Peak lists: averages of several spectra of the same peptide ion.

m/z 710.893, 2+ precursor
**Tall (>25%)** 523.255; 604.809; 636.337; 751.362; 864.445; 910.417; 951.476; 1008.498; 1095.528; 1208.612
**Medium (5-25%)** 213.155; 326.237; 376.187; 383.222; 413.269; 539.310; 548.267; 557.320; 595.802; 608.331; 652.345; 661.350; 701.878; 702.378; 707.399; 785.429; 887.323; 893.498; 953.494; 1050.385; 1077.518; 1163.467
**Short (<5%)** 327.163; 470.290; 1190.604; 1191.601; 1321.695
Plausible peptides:
* VLLSGSLDLFSNR, 99%
Modifications: none | Chemical formula: C63H105N17O20 | Monoisotopic mass: 1419.7722 Da | Bonds covered: 10 of 12
Fragment assignments:
ion	m/z
y3	376.187
y4	523.255
y5	636.337
y6	751.362
y7	864.445
y8	951.476
y9	1008.498
y10	1095.528
y10++	548.267
y11	1208.612
y11++	604.809
y12	1321.695
y12++	661.350
b2	213.155
b3	326.237
b4	413.269
b5	470.290
b6	557.320
b8	785.429
y10-H2O	1077.518
y11-H2O	1190.604
y11-H2O++	595.802
y12-H2O++	652.345
b6-H2O	539.310
parent-H2O++	701.878
parent-H2O++ iso1	702.378
y11-H2O iso1	1191.601

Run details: Biological source: Zea mays. Fragmentation technique: CID.